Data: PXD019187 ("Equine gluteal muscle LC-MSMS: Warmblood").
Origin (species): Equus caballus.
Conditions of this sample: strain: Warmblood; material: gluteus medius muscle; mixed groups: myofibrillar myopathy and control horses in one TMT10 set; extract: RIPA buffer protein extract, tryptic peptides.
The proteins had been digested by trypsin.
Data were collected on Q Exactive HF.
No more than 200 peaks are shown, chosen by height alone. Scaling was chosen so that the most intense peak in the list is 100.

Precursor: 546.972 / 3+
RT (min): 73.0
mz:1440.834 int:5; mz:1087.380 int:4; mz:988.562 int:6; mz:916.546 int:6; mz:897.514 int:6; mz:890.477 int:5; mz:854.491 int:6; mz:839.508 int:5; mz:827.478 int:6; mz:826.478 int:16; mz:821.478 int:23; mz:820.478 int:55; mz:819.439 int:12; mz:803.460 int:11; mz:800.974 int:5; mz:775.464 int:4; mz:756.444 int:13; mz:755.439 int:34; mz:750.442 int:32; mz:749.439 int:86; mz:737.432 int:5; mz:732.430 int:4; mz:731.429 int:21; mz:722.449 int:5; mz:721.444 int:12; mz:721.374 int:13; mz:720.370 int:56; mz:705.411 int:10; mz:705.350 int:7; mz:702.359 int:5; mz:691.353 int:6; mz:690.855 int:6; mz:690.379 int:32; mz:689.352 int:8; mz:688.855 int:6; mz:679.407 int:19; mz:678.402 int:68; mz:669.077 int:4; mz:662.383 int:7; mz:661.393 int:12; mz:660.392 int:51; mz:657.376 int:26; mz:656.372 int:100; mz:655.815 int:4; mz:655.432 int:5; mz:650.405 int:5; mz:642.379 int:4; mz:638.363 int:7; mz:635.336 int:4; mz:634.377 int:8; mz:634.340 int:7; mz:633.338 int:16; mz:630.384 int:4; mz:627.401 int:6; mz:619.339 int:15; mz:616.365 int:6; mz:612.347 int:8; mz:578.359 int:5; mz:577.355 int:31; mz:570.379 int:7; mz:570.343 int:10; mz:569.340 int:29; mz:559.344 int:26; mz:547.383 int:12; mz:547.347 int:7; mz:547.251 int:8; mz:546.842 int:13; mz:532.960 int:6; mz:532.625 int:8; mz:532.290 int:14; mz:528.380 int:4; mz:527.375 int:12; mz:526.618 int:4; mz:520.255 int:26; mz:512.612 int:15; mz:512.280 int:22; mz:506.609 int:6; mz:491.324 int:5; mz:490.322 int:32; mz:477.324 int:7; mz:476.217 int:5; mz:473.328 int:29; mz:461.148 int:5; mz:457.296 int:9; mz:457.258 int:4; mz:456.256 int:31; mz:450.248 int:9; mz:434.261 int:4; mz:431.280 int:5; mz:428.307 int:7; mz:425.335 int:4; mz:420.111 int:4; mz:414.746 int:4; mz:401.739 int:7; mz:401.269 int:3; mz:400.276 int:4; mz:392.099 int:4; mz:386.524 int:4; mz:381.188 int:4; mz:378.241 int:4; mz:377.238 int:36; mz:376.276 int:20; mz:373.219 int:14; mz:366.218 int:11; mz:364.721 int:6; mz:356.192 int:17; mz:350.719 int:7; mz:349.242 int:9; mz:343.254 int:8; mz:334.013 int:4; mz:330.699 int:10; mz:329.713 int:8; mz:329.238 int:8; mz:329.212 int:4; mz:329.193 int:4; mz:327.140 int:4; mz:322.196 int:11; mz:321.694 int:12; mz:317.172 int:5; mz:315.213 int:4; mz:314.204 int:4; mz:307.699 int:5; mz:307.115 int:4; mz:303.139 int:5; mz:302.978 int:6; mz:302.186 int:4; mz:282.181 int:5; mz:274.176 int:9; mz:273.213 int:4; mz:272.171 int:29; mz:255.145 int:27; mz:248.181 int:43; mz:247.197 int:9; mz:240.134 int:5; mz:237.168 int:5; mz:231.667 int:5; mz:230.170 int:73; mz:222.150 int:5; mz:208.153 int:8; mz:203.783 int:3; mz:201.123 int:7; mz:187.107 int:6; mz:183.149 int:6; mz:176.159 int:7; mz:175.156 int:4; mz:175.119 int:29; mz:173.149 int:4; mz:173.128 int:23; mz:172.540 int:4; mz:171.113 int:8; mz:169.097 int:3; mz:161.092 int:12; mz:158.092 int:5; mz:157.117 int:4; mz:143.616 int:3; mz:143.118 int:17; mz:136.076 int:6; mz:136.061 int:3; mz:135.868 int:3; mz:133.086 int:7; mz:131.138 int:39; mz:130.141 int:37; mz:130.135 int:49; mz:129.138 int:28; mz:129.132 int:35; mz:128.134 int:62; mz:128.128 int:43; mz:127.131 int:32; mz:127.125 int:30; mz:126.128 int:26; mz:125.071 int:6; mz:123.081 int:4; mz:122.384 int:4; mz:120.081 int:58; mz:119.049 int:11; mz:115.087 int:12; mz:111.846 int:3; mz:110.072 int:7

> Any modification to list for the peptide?
Yes. To be listed: a TMT 6/10/11-plex tag on the N-terminus and oxidation on M10.

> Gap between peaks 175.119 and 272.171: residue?
The observed gap, 97.052, agrees with the residue mass of proline (P), 97.053.

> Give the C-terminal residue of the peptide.
Arginine, R.

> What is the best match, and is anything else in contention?
[+229.1629]-FLSTAAVSLM[+15.9949]TPR (secure)

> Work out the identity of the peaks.
120.081 = F immonium, 126.128 = reporter ion, 127.125 = reporter ion, 127.131 = reporter ion, 128.128 = reporter ion, 128.134 = reporter ion, 129.132 = reporter ion, 129.138 = reporter ion, 130.135 = reporter ion, 130.141 = reporter ion, 131.138 = reporter ion, 143.118 = AV-CO internal, 158.092 = y1-NH3, 169.097 = VS-H2O internal, 171.113 = AV internal, 173.128 = LS-CO internal, 175.119 = y1, 187.107 = VS internal, 201.123 = LS internal, 230.170 = tag ion, 255.145 = y2-NH3, 272.171 = y2, 317.172 = y5++, 349.242 = a1, 356.192 = y3-NH3, 373.219 = y3, 377.238 = b1, 378.241 = b1 isotope, 456.256 = y4-CH4SO, 457.258 = y4-CH4SO isotope, 490.322 = b2, 491.324 = b2 isotope, 520.255 = y4, 559.344 = b3-H2O, 569.340 = y5-CH4SO, 570.343 = y5-CH4SO isotope, 577.355 = b3, 578.359 = b3 isotope, 633.338 = y5, 634.340 = y5 isotope, 635.336 = y5 2nd isotope, 650.405 = a4, 656.372 = y6-CH4SO, 657.376 = y6-CH4SO isotope, 660.392 = b4-H2O, 661.393 = b4-H2O isotope, 678.402 = b4, 679.407 = b4 isotope, 702.359 = y6-H2O, 720.370 = y6, 721.374 = y6 isotope, 721.444 = a5, 722.449 = a5 isotope, 731.429 = b5-H2O, 732.430 = b5-H2O isotope, 749.439 = b5, 750.442 = b5 isotope, 755.439 = y7-CH4SO, 756.444 = y7-CH4SO isotope, 819.439 = y7, 820.478 = b6, 821.478 = b6 isotope, 826.478 = y8-CH4SO, 827.478 = y8-CH4SO isotope, 890.477 = y8, 897.514 = y9-CH4SO, 988.562 = b8-H2O

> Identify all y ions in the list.
y1, y2, y3, y4, y5, y6, y7 and y8.

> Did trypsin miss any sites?
None present.

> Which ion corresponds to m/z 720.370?
m/z 720.370: y6, the last 6 residues (SLMTPR), charge 1+.

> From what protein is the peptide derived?
E3 ubiquitin-protein ligase RNF123 (RNF123, F6TXP6), residues 708 to 720.